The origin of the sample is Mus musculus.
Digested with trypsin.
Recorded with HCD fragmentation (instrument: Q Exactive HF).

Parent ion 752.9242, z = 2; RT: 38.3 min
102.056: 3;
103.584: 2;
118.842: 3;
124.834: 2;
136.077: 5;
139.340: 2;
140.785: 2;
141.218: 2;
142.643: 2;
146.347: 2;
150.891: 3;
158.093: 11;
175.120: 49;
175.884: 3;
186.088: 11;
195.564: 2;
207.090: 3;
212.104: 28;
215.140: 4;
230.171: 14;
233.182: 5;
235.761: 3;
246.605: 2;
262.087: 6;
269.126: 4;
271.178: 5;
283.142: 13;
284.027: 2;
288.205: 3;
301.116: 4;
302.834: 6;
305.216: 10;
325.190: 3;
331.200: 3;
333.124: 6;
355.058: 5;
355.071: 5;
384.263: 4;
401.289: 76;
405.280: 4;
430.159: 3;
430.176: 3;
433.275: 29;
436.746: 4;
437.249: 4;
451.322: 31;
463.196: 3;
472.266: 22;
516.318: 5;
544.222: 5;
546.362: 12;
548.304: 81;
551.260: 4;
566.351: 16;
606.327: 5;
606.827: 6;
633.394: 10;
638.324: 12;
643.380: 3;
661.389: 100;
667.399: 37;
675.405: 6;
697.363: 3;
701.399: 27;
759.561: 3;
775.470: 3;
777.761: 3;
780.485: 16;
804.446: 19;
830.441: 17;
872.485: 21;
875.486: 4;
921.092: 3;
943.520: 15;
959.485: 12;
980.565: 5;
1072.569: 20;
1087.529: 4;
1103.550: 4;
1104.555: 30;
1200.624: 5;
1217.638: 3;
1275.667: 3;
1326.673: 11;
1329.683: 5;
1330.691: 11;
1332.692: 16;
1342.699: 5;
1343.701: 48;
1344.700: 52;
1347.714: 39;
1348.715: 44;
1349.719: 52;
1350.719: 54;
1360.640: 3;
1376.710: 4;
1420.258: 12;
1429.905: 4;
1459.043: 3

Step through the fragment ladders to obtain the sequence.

With m/z 752.9242 and charge 2+, the precursor has a neutral mass of 1503.834 Da.

y ladder (C-terminus first), start = water + proton (19.018):
y1 175.120: +156.102 = R
y2 288.205: +113.085 = L/I
y3 401.289: +113.084 = L/I
y4 516.318: +115.029 = D
y6 701.399: +185.081 = tentatively A + N, or G + Q, order unknown
y7 830.441: +129.042 = E
y8 959.485: +129.044 = E
y9 1072.569: +113.084 = L/I
What is left from the last y ion to MH+: 432.27 = Q with the terminal +304.21

The b series is read from the N-terminus and starts from a proton (1.007):
b1 433.275: +432.268 = Q with the terminal +304.21
b2 546.362: +113.087 = L/I
b3 675.405: +129.043 = E
b4 804.446: +129.041 = E
b5 875.486: +71.040 = A
b7 1104.555: +229.069 = tentatively D + N, order unknown
b8 1217.638: +113.083 = L/I
Final b -> MH+ less water: 269.19 = tentatively L/I + R, order unknown

b 875.486 plus y 516.318 differs from the neutral mass plus two protons by 114.04 = N

Answer: the peptide is [TMTpro]-QLEEANDLLR, with calculated mass 1503.822 Da. The ladders do not distinguish L from I.

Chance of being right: 99%
Peak identities: 102.056 [Imm-E], 158.093 [y1-NH3+], 175.120 [y1+], 271.178 [y2-NH3+], 288.205 [y2+], 301.116 [internal AND], 305.216 [tag ion], 384.263 [y3-NH3+], 401.289 [y3+], 405.280 [a1+], 430.159 [internal EAND], 433.275 [b1+], 516.318 [y4+], 546.362 [b2+], 675.405 [b3+], 701.399 [y6+], 804.446 [b4+], 830.441 [y7+], 875.486 [b5+], 959.485 [y8+], 1072.569 [y9+], 1087.529 [b7-NH3+], 1104.555 [b7+], 1200.624 [b8-NH3+], 1217.638 [b8+]